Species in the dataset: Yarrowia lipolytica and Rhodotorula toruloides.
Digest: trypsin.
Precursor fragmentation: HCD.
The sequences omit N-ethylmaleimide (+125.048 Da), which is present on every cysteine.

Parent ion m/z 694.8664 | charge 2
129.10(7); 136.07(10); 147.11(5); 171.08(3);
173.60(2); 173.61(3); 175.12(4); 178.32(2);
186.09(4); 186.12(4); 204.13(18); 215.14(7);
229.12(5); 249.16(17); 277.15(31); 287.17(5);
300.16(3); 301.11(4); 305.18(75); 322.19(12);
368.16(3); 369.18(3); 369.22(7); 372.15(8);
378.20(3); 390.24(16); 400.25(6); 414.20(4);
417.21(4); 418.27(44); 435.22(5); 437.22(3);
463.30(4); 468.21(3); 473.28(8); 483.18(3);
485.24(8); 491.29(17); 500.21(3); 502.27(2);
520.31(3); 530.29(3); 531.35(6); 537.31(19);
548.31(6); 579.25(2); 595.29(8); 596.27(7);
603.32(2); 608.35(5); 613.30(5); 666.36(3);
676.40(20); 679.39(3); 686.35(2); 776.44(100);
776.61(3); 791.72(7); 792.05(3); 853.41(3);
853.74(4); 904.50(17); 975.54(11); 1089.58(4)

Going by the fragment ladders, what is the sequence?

Precursor m/z 694.8664, charge 2+, neutral mass 1387.718 Da.

From the C-terminus, the y series, with water plus one proton (19.018) as its origin:
y1 175.12: +156.10 = R
y3 369.22: +194.10 = perhaps G + H, or P + P (order unknown)
y5 537.31: +168.09 = perhaps A + P (order unknown)
y6 608.35: +71.04 = A
y7 679.39: +71.04 = A
y8 776.44: +97.05 = P
y9 904.50: +128.06 = Q
y10 975.54: +71.04 = A
y11 1089.58: +114.04 = N
Gap between the last y ion and the whole peptide (MH+): 299.15 = perhaps L/I + W (order unknown)

b ladder, read from the N-terminal end, beginning with a proton (1.007):
b2 229.12: +228.11 = perhaps D + L/I, or E + V, or M + P (order unknown)
b3 300.16: +71.04 = A
b4 414.20: +114.04 = N
b5 485.24: +71.04 = A
b6 613.30: +128.06 = Q

The steps fix (228.11 Da)ANAQPAA(168.09 Da)(194.10 Da)R, where a mass stands for residues that they leave open.

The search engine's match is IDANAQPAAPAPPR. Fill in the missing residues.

228.11 = ID (calculated 228.111)
168.09 = PA (calculated 168.090)
194.10 = PP (calculated 194.106)
Peptide mass: 1387.721 Da (calculated).

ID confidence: confident, 99%
Peak labels: y1 175.12, b2 229.12, b3 300.16, int DAN 301.11, y3 369.22, int DANA 372.15, b4 414.20, b5-NH3 468.21, b5 485.24, y5 537.31, b6-H2O 595.29, b6-NH3 596.27, y6 608.35, b6 613.30, y7 679.39, prec-NH3 2+ 686.35, y8 776.44, y9 904.50, y10 975.54, y11 1089.58